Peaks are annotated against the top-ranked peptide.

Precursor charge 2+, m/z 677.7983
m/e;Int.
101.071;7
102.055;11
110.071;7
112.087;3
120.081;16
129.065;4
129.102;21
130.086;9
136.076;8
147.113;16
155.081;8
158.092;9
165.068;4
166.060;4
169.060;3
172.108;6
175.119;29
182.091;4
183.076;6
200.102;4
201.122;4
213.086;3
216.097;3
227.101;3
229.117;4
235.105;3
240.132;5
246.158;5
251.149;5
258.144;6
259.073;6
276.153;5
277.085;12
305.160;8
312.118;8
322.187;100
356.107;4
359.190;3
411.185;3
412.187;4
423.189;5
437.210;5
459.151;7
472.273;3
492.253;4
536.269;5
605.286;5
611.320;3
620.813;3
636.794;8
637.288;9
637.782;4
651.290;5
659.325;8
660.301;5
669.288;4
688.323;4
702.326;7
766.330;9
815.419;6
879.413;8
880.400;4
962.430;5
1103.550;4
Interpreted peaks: y1 147.113, y2 276.153, y3 423.189, y4 536.269, y5 651.290, y6 766.330, y7 879.413, b2 200.102, y1-H2O 129.102, y1-NH3 130.086, y2-H2O 258.144, y3-CH4SO 359.190, y4-CH4SO 472.273, y6-CH4SO 702.326, b2-H2O 182.091, b2-NH3 183.076, b3-NH3 312.118, b4-NH3 459.151, a1 101.071, a2 172.108, parent-NH3++ 669.288, immonium E 102.055
Possible identities:
- QAEM[+15.9949]LDDLM[+15.9949]EK	secure
Modified residues: oxidation on M4 and oxidation on M9 | Formula: C54H91N13O23S2 | Monoisotopic mass: 1353.5792 Da | Error: +2.1 ppm | Explained intensity: 31% | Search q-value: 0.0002 | Protein's organism: Homo sapiens | Neutral mass: 1353.582 Da

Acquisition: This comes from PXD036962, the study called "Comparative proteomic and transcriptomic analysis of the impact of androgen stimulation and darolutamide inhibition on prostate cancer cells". Sample from Homo sapiens. Sample conditions: strain: VCaP; material: prostate cancer cell line. Peptides were produced with trypsin as the protease. MS instrument: Q Exactive Plus | fragmentation: HCD.